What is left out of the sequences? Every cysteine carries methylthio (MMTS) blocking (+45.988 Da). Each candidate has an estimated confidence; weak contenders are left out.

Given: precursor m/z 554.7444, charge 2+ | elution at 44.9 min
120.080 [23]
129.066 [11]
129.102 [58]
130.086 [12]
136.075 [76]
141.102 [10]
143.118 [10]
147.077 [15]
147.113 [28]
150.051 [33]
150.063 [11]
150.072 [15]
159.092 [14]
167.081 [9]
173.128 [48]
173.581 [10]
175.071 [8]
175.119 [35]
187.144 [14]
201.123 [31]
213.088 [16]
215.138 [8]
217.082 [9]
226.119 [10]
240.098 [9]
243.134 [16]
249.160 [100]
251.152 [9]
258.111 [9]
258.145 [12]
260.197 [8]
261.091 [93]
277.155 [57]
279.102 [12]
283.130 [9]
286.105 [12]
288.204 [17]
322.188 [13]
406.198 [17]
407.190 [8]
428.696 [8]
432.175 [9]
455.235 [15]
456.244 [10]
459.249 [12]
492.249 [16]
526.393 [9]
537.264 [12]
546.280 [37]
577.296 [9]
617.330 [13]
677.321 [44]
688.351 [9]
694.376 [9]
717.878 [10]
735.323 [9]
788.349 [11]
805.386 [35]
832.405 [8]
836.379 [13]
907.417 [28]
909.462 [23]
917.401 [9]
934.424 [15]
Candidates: {"SSEQMSHFR": "99%"}
Modified residues: none; Molecular formula: C45H69N15O16S; Calculated mass: 1107.4767 Da; From protein: Carbonic anhydrase 2 (Ca2, P00920); Measured neutral mass: 1107.474 Da; Specificity: one end was not made by the enzyme
Peak identities:
120.080 [23] [immonium F]
129.066 [11] [n/a]
129.102 [58] [n/a]
130.086 [12] [n/a]
136.075 [76] [n/a]
141.102 [10] [n/a]
143.118 [10] [n/a]
147.077 [15] [a2]
147.113 [28] [n/a]
150.051 [33] [n/a]
150.063 [11] [n/a]
150.072 [15] [n/a]
159.092 [14] [n/a]
167.081 [9] [n/a]
173.128 [48] [n/a]
173.581 [10] [n/a]
175.071 [8] [b2]
175.119 [35] [y1]
187.144 [14] [n/a]
201.123 [31] [n/a]
213.088 [16] [n/a]
215.138 [8] [n/a]
217.082 [9] [n/a]
226.119 [10] [n/a]
240.098 [9] [n/a]
243.134 [16] [n/a]
249.160 [100] [n/a]
251.152 [9] [n/a]
258.111 [9] [n/a]
258.145 [12] [n/a]
260.197 [8] [n/a]
261.091 [93] [n/a]
277.155 [57] [n/a]
279.102 [12] [n/a]
283.130 [9] [n/a]
286.105 [12] [b3-18]
288.204 [17] [n/a]
322.188 [13] [y2]
406.198 [17] [n/a]
407.190 [8] [n/a]
428.696 [8] [n/a]
432.175 [9] [b4]
455.235 [15] [n/a]
456.244 [10] [n/a]
459.249 [12] [y3]
492.249 [16] [n/a]
526.393 [9] [n/a]
537.264 [12] [n/a]
546.280 [37] [y4]
577.296 [9] [n/a]
617.330 [13] [n/a]
677.321 [44] [y5]
688.351 [9] [n/a]
694.376 [9] [n/a]
717.878 [10] [n/a]
735.323 [9] [n/a]
788.349 [11] [y6-17]
805.386 [35] [y6]
832.405 [8] [n/a]
836.379 [13] [n/a]
907.417 [28] [n/a]
909.462 [23] [n/a]
917.401 [9] [y7-17]
934.424 [15] [y7]

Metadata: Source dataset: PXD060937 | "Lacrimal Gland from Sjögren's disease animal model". The sample comes from Mus musculus. Recorded for this sample: material: lacrimal gland; strain: BALB/c; health: healthy control; time: 38 weeks of age; extract: urea lysate, S-Trap tryptic digest. Proteolysis: trypsin. MS/MS on Orbitrap Fusion ETD, fragmentation by HCD.